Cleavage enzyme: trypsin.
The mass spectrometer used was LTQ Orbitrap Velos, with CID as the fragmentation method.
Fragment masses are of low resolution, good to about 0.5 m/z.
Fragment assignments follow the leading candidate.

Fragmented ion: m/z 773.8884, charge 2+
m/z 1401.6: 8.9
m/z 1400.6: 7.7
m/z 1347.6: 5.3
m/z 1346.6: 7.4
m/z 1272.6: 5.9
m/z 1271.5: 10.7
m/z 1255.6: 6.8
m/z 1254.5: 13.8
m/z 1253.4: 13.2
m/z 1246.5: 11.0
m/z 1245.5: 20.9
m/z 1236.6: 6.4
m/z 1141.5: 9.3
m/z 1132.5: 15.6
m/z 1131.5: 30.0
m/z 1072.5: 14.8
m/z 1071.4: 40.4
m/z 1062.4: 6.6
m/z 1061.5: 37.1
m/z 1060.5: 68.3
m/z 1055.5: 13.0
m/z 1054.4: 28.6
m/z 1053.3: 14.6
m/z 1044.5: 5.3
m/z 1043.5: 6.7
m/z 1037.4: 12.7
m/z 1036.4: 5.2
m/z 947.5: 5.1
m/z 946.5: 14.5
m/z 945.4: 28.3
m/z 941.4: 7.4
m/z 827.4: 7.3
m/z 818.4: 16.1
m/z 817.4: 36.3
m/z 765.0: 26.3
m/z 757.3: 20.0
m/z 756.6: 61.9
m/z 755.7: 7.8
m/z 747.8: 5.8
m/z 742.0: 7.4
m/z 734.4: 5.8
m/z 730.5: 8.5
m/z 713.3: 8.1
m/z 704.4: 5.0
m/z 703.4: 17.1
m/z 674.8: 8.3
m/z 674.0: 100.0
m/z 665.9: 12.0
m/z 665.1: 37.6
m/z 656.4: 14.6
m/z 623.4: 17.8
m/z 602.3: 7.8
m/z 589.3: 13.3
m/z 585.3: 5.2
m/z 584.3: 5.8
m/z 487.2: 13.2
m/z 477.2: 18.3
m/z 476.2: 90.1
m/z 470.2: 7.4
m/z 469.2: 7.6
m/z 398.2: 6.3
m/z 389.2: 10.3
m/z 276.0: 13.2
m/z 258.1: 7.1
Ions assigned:
mz,ion
276.0,y2
389.2,y3
476.2,y4
589.3,y5
703.4,y6
817.4,y7
945.4,y8
1060.5,y9
1131.5,y10
1245.5,y11
623.4,y11++
1346.6,y12
674.0,y12++
487.2,b5
602.3,b6
1071.4,b10
1271.5,b12
1400.6,b13
258.1,y2-H2O
398.2,b4-H2O
469.2,b5-H2O
584.3,b6-H2O
713.3,b7-NH3
827.4,b8-NH3
941.4,b9-NH3
1053.3,b10-H2O
1054.4,b10-NH3
1141.5,b11-NH3
1254.5,b12-NH3
730.5,y13++ or b7
765.0,parent-H2O++
477.2,y4 iso1
704.4,y6 iso1
818.4,y7 iso1
946.5,y8 iso1
1055.5,b10-NH3 iso1
1061.5,y9 iso1
1072.5,b10 iso1
1132.5,y10 iso1
1246.5,y11 iso1
1255.6,b12-NH3 iso1
1272.6,b12 iso1
1347.6,y12 iso1
Call: SLTNAN[+0.9840]QNNISIEK, probability 0.95
Modifications: deamidation on N6
Elemental formula: C63H107N19O26
Calculated mass: 1545.7635 Da
Measured neutral mass: 1545.762 Da
Order not fixed by the main ion series: S1-L2